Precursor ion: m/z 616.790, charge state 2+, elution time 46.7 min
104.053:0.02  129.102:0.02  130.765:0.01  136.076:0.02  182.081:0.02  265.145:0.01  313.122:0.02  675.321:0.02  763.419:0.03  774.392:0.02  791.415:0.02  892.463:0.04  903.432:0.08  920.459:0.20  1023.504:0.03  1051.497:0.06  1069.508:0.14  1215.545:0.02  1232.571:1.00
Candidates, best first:
1. RRSEYVEMY	very strong, 99%
Modified residues: none; Calculated monoisotopic mass: 1231.5656 Da; Matched intensity: 89%; Backbone bonds with an ion: 4 of 8; Species: Homo sapiens; Order not shown by the fragments: R1-E4, Y5-V6
Annotated peaks: y1 +Y 182.081; y2 +M 313.122; b4++ 265.145; b6 +YV 791.415; b7 +E 920.459; b8 +M 1051.497; b5-NH3 675.321; b6-NH3 774.392; b7-NH3 903.432; a6 763.419; a7 892.463; a8 1023.504; precursor 1232.571; immonium M 104.053; immonium Y 136.076

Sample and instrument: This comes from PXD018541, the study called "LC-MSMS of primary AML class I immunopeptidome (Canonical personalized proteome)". Sampled organism(s): Homo sapiens. Conditions of this sample: material: leukemic blasts; clinical group: acute myeloid leukemia; extract: MHC class I peptides. The samples were not digested with a protease. The instrument in this experiment was Q Exactive HF.